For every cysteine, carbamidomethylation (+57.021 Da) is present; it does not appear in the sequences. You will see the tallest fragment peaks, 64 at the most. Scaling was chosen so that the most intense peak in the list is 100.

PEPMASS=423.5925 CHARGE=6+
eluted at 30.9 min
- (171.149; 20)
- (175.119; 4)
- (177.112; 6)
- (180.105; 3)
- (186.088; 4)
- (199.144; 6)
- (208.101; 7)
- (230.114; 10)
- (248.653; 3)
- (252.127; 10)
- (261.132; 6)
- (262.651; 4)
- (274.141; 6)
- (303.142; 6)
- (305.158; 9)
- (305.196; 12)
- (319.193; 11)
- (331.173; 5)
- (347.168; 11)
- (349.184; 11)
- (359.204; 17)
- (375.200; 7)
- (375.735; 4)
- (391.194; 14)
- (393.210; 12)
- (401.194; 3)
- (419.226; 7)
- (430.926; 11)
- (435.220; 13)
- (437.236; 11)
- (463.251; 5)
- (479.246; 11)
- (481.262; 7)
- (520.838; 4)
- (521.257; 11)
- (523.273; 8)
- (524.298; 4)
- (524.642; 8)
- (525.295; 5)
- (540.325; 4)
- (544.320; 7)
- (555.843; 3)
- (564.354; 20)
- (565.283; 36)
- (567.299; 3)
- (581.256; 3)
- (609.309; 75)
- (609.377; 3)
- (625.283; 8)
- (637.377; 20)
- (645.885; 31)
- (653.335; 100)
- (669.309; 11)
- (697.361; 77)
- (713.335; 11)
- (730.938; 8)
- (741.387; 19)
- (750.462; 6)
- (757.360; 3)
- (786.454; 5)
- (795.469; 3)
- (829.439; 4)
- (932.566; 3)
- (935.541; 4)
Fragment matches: 645.885 (y11++), 171.149 (a2), 637.377 (y11-NH3++), 564.354 (y10++), 359.204 (y3), 430.926 (y11+++), 730.938 (y13++), 544.320 (y5), 199.144 (b2), 786.454 (y14-NH3++), 175.119 (y1), 524.298 (internal-PGNRV), 520.838 (y9++), 180.105 (y3++), 555.843 (y10-NH3++)
ID: VVPGNRVLIQGIYSIRKVGKPSR, probability 90%
Mods: none
Formula: C114H198N36O29
Theoretical neutral mass: 2535.5125 Da
Precursor mass error: -0.5 ppm
Intensity explained: 21%
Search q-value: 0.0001
Protein's organism: Drosophila melanogaster
Precursor neutral mass: 2535.511 Da

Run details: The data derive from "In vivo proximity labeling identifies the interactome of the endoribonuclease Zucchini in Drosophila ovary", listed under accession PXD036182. Species of origin: Drosophila melanogaster. The sample: material: ovary; genotype: transgenic Zucchini-TurboID; treatment: bait: Zucchini-TurboID; extract: streptavidin-enriched biotinylated peptides. The enzyme used for digestion was trypsin. For these measurements the instrument was Orbitrap Eclipse and fragmentation was done by HCD.